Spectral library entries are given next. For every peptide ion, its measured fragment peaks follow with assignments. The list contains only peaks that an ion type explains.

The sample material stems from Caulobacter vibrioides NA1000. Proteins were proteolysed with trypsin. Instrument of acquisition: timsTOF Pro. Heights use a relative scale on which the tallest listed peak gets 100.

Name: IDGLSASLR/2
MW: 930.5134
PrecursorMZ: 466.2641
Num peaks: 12
258.143 5 a3+
286.136 21 b3+
357.220 4 y3-H2O+
375.238 24 y3+
446.271 28 y4+
468.245 5 b5-H2O+
533.304 94 y5+
626.317 5 b7-H2O+
646.385 14 y6+
686.384 4 y7-NH3+
703.410 100 y7+
818.442 64 y8+
Est. probability: 99%

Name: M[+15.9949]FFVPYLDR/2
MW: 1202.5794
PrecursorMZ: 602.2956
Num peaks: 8
231.111 10 b2-CH4SO+
442.178 32 b3+
477.251 5 b4-CH4SO+
541.251 5 b4+
566.295 19 y4+
663.346 100 y5+
762.419 24 y6+
909.479 30 y7+
Est. probability: 99%